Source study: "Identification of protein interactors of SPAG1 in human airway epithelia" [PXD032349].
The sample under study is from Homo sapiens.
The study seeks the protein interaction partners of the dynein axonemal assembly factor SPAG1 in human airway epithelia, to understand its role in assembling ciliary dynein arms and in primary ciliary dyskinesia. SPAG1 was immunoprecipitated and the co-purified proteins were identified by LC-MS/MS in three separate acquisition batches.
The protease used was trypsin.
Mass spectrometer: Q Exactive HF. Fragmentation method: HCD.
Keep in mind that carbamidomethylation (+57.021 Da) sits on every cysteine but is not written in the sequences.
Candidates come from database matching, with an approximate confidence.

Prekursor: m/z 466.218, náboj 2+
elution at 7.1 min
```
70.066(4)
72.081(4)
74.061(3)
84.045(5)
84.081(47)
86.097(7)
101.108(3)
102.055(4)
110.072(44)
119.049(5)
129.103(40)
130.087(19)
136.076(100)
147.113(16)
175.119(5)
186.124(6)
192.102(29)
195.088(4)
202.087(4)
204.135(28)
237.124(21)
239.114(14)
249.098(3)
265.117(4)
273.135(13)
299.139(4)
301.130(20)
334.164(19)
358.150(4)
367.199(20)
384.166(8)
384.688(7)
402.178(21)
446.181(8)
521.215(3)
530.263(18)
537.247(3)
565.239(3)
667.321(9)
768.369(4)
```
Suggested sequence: YTHYYGK (almost certain)
PTMs: none | Matched intensity: 85% | Bond coverage: 6 of 6 | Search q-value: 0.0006 | Protein: Scm-like with four MBT domains protein 1 (SFMBT1, Q9UHJ3) | Organism: Homo sapiens
Peak annotations: 74.061 -> T immonium, 84.081 -> K-NH3 immonium, 101.108 -> K immonium, 110.072 -> H immonium, 129.103 -> y(1)-H2O, 130.087 -> y(1)-NH3, 136.076 -> Y immonium, 147.113 -> y(1), 186.124 -> y(2)-H2O, 204.135 -> y(2), 237.124 -> a(2), 239.114 -> internal TH, 265.117 -> b(2), 273.135 -> internal HY-CO, 301.130 -> internal HY, 334.164 -> y(5)++, 367.199 -> y(3), 384.166 -> b(3)-H2O, 384.688 -> y(6)++, 402.178 -> b(3), 521.215 -> internal HYYG, 530.263 -> y(4), 537.247 -> a(4), 565.239 -> b(4), 667.321 -> y(5), 768.369 -> y(6)